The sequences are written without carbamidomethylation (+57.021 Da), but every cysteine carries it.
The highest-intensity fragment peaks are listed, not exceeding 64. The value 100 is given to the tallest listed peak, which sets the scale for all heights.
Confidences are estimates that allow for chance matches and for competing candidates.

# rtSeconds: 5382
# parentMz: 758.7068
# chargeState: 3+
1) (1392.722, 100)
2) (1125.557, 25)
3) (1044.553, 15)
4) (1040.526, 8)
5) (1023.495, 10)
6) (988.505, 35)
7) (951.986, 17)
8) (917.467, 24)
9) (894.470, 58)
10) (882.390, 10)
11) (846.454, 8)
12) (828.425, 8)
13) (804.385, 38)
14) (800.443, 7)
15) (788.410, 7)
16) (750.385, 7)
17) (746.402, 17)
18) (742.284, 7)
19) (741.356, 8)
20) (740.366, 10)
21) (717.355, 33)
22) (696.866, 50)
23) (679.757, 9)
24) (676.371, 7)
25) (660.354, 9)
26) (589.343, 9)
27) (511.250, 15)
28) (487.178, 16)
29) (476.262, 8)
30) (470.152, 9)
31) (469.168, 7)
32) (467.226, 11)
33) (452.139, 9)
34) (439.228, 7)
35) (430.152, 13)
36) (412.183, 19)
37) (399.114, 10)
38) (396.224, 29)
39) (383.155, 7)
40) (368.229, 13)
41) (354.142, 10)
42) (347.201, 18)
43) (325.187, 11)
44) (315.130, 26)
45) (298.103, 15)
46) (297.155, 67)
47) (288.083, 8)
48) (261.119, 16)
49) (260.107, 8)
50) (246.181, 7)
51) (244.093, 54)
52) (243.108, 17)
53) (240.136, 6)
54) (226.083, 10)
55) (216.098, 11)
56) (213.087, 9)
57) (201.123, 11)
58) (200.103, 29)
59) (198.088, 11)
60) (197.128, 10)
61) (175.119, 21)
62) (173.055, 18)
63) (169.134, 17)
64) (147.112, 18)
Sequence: GDAQDPAQVPGLHALSPASDATR 0.99
Mods: none | Calculated mass: 2273.1036 Da | Mass error: -2.2 ppm | Explained intensity: 73% | Backbone bonds with an ion: 13 of 22 | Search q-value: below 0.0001 | Neutral mass: 2273.099 Da | Residues the ladder does not order: G1-D2, P6-Q8, P10-L12, P17-D20, A21-T22
Peak annotations:
m/z 169.134: internal VP-CO
m/z 173.055: b2
m/z 175.119: y1
m/z 197.128: internal VP
m/z 200.103: internal AQ
m/z 201.123: internal LS
m/z 213.087: internal DP
m/z 216.098: a3
m/z 226.083: b3-H2O
m/z 244.093: b3
m/z 297.155: internal PAQ
m/z 315.130: internal DAQ
m/z 325.187: internal QVP
m/z 347.201: y3
m/z 354.142: b4-H2O
m/z 396.224: internal PAQV
m/z 412.183: internal AQDP
m/z 469.168: b5-H2O
m/z 470.152: b5-NH3
m/z 476.262: internal PGLHA
m/z 487.178: b5
m/z 589.343: internal PGLHAL
m/z 696.866: y14²⁺
m/z 717.355: y7
m/z 746.402: y15²⁺
m/z 804.385: y8
m/z 882.390: b9
m/z 894.470: y18²⁺
m/z 917.467: y9
m/z 951.986: y19²⁺
m/z 988.505: y10
m/z 1125.557: y11
m/z 1392.722: y14

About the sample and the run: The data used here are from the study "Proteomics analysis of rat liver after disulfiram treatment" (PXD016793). The sample was prepared from Rattus norvegicus. Recorded for this sample: strain: Sprague-Dawley; material: liver; treatment: none (standard diet alone); dose: 0 mg/kg body weight; medium: standard diet; time: 12 weeks. Proteins were cut into peptides with trypsin. Fragmentation: HCD; instrument: Q Exactive.